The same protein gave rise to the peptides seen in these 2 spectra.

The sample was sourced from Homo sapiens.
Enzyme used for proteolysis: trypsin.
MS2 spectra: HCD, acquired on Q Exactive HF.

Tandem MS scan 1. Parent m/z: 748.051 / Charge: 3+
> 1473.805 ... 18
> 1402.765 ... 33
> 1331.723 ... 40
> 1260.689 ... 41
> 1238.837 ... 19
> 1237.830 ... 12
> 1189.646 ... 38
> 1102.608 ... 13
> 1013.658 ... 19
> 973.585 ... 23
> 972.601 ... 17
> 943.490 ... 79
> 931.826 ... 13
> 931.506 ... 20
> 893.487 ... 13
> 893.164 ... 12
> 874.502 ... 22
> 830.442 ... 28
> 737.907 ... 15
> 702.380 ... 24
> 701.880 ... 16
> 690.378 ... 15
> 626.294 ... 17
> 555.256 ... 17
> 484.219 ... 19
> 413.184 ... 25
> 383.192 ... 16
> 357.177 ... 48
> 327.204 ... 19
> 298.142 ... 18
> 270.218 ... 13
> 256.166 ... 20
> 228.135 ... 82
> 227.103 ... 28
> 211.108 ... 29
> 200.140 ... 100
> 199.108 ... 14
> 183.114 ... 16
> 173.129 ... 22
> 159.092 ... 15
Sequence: NLEPEWAAAASEVK[Propionyl]EQTKGK
Confidence: highly likely, 85%
Alternative assignments: nothing close
Annotated peaks:
> 1473.805 ... 18 y14
> 1402.765 ... 33 y13
> 1331.723 ... 40 y12
> 1260.689 ... 41 y11
> 1238.837 ... 19 n/a
> 1237.830 ... 12 n/a
> 1189.646 ... 38 y10
> 1102.608 ... 13 y9
> 1013.658 ... 19 n/a
> 973.585 ... 23 y8
> 972.601 ... 17 n/a
> 943.490 ... 79 y17^2+
> 931.826 ... 13 n/a
> 931.506 ... 20 n/a
> 893.487 ... 13 n/a
> 893.164 ... 12 n/a
> 874.502 ... 22 y7
> 830.442 ... 28 y15^2+
> 737.907 ... 15 n/a
> 702.380 ... 24 y13^2+ isotope
> 701.880 ... 16 y13^2+
> 690.378 ... 15 y6
> 626.294 ... 17 internal-PEWAAA
> 555.256 ... 17 internal-PEWAA
> 484.219 ... 19 internal-PEWA
> 413.184 ... 25 internal-PEW
> 383.192 ... 16 n/a
> 357.177 ... 48 b3
> 327.204 ... 19 n/a
> 298.142 ... 18 n/a
> 270.218 ... 13 n/a
> 256.166 ... 20 n/a
> 228.135 ... 82 b2
> 227.103 ... 28 internal-EP
> 211.108 ... 29 b2-NH3
> 200.140 ... 100 a2
> 199.108 ... 14 internal-EP-CO
> 183.114 ... 16 n/a
> 173.129 ... 22 n/a
> 159.092 ... 15 imm W

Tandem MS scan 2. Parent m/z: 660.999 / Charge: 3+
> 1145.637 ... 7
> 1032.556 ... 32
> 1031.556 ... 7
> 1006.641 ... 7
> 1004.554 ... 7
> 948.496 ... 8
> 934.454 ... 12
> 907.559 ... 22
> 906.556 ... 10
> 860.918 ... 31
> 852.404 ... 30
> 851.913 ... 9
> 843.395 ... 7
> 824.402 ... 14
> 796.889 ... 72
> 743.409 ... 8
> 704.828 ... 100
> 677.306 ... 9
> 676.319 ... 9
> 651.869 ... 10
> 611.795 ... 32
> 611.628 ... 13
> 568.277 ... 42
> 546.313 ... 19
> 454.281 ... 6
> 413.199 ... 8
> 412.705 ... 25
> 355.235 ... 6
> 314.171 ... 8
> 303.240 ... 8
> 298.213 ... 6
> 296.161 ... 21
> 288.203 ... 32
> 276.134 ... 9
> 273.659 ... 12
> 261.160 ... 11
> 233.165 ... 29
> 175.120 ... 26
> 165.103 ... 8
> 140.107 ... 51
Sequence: IFQK[Propionyl]GESPVDYDGGRTR
Confidence: highly likely, 90%
Alternative assignments: nothing close
Annotated peaks:
> 1145.637 ... 7 n/a
> 1032.556 ... 32 n/a
> 1031.556 ... 7 n/a
> 1006.641 ... 7 n/a
> 1004.554 ... 7 n/a
> 948.496 ... 8 n/a
> 934.454 ... 12 y16^2+
> 907.559 ... 22 n/a
> 906.556 ... 10 n/a
> 860.918 ... 31 y15^2+
> 852.404 ... 30 y15-NH3^2+
> 851.913 ... 9 y15-H2O^2+
> 843.395 ... 7 n/a
> 824.402 ... 14 y7
> 796.889 ... 72 y14^2+
> 743.409 ... 8 n/a
> 704.828 ... 100 y13^2+
> 677.306 ... 9 n/a
> 676.319 ... 9 y12^2+
> 651.869 ... 10 n/a
> 611.795 ... 32 y11^2+
> 611.628 ... 13 n/a
> 568.277 ... 42 y10^2+
> 546.313 ... 19 y5
> 454.281 ... 6 n/a
> 413.199 ... 8 n/a
> 412.705 ... 25 y7^2+
> 355.235 ... 6 n/a
> 314.171 ... 8 n/a
> 303.240 ... 8 n/a
> 298.213 ... 6 n/a
> 296.161 ... 21 n/a
> 288.203 ... 32 n/a
> 276.134 ... 9 internal-FQ
> 273.659 ... 12 y5^2+
> 261.160 ... 11 b2
> 233.165 ... 29 a2
> 175.120 ... 26 y1
> 165.103 ... 8 n/a
> 140.107 ... 51 n/a

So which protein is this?
Protein disulfide-isomerase A6 (PDIA6, Q15084).

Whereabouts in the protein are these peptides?
NLEPEWAAAASEVKEQTKGK (195-214), IFQKGESPVDYDGGRTR (242-258).

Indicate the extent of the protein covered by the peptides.
The peptides include 37 of the 440 residues of the protein (8%).